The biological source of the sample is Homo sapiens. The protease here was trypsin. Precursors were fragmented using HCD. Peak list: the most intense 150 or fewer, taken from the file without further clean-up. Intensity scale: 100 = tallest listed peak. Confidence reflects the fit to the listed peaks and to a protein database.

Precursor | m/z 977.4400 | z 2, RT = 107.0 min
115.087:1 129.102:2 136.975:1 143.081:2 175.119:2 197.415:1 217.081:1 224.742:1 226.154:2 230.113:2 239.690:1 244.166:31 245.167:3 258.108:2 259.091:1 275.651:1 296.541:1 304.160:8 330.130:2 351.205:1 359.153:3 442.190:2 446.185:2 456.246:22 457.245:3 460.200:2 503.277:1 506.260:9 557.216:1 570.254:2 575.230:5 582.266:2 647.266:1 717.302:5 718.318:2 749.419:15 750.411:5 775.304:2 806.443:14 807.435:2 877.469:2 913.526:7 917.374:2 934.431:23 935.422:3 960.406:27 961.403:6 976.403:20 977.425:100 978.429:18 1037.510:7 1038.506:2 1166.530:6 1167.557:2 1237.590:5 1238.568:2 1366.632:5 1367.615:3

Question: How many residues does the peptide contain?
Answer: It contains 18 residues.

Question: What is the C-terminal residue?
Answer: Lysine, K.

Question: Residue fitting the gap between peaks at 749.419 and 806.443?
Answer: Difference 57.024, in line with glycine (G) (residue mass 57.021).

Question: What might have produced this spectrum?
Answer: (+43.01)-VTDTQEAEC(+57.02)AGPPVPDPK
Certainty: 0.90
Alternative assignments: none in contention

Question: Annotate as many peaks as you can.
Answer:
  244.166 y2 +PK
  456.246 y4 +PD
  749.419 y7 +PPV
  806.443 y8 +G
  877.469 y9 +A
  1037.510 y10 +C(+57.02)
  1237.590 y12 +AE
  1366.632 y13 +E
  143.081 b1 +(+43.01)-V
  359.153 b3 +TD
  460.200 b4 +T
  717.302 b6 +QE
  917.374 b8 +AE
  129.102 y1-H2O
  226.154 y2-H2O
  442.190 b4-H2O
  570.254 b5-H2O
  115.087 a1
  217.081 internal TD
  230.113 internal TQ
  258.108 internal QE
  330.130 internal EAE
  351.205 internal GPPV
  446.185 internal TDTQ
  506.260 internal PPVPD
  245.167 y2 M+1
  457.245 y4 M+1
  1038.506 y10 M+1

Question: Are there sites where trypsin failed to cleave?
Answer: No, none.

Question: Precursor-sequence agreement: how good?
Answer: Computed m/z 977.4466, giving -6.7 ppm error.

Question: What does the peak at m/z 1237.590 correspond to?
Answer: m/z 1237.590: y12, the last 12 residues (AECAGPPVPDPK), charge 1+.

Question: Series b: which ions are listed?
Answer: b1, b3, b4, b6 and b8.